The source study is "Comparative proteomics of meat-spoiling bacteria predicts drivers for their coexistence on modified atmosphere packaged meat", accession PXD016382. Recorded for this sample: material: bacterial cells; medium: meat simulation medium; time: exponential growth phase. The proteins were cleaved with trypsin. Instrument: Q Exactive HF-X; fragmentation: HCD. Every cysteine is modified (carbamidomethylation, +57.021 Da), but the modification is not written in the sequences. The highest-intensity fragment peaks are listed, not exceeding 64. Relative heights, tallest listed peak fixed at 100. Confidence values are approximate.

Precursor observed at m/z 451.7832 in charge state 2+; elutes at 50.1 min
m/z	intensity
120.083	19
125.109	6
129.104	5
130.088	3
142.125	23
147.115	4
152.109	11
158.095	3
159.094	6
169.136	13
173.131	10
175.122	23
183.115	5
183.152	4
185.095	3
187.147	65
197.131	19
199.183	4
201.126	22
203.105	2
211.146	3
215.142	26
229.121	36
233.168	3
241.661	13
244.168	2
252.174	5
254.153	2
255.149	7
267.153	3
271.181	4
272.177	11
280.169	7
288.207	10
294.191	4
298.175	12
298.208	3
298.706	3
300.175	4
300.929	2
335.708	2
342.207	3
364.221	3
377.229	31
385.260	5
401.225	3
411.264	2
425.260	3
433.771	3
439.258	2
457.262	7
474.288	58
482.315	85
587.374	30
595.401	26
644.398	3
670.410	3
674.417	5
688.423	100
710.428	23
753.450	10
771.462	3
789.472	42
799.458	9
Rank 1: LTTIWIR
Chance of being right: 99%
Modified residues: none
Monoisotopic mass: 901.5385 Da
Mass error: +14.7 ppm
Intensity explained: 52%
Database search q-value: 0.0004
Protein match: Glycosyltransferase family 4 protein (RAK27_07430, A0AAW9JV64)
Position in protein: 326-332
Observed mass: 901.552 Da
Fragment ions:
175.122 → y1
288.207 → y2
474.288 → y3
587.374 → y4
294.191 → y4(2+)
688.423 → y5
789.472 → y6
215.142 → b2
158.095 → y1-NH3
271.181 → y2-NH3
457.262 → y3-NH3
670.410 → y5-H2O
335.708 → y5-H2O(2+)
771.462 → y6-H2O
197.131 → b2-H2O
411.264 → b4-H2O
710.428 → b6-H2O
187.147 → a2
185.095 → internal TT-H2O
203.105 → internal TT
272.177 → internal IW-CO
300.175 → internal IW
401.225 → internal TIW
159.094 → immonium W